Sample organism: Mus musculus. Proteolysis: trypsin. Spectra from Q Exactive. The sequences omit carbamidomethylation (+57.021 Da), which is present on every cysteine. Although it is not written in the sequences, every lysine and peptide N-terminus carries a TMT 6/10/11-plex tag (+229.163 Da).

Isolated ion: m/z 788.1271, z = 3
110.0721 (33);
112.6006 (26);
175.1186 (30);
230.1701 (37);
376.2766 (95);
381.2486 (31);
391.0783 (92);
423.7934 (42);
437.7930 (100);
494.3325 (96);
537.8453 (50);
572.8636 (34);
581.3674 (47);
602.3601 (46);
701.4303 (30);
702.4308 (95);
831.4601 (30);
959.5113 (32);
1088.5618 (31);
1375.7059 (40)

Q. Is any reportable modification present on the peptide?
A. Modifications to report: none.

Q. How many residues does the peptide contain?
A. The peptide is 17 residues long.

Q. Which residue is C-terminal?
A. The residue is arginine (R).

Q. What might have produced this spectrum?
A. KSSLISSLEEEVSILNR
ID confidence: secure, 99%

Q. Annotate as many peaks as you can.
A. 175.1186 y(1) | 230.1701 tag ion | 381.2486 b(3) 2+ | 437.7930 b(4) 2+ | 494.3325 b(5) 2+ | 537.8453 b(6) 2+ | 581.3674 b(7) 2+ | 602.3601 y(5) | 701.4303 y(6) | 702.4308 b(9) 2+ | 831.4601 b(11) 2+ | 959.5113 y(8) | 1088.5618 y(9) | 1375.7059 y(12)

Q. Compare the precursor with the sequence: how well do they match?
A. A theoretical m/z of 788.1246 puts the error at +3.1 ppm.

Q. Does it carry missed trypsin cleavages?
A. Yes; the enzyme missed 1, after K1.